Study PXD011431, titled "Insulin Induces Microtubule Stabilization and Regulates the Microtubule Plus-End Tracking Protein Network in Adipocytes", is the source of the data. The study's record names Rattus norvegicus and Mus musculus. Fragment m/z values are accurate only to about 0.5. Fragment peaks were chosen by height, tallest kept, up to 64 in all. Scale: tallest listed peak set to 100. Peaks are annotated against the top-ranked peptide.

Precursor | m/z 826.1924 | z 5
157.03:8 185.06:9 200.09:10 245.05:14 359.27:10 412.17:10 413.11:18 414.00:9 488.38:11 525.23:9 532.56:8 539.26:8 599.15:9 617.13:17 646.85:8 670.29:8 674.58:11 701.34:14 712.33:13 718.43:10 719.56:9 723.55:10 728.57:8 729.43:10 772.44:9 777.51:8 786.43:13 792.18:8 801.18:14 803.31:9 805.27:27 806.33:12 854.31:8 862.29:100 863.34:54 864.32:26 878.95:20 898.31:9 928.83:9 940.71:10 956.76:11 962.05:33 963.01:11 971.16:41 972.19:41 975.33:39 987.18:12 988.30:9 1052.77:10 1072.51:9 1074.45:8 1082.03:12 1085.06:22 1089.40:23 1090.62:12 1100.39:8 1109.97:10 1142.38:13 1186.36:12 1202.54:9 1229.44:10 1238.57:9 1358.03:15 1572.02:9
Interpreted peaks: no assignments
Possible identities: unknown
Neutral mass: 4125.926 Da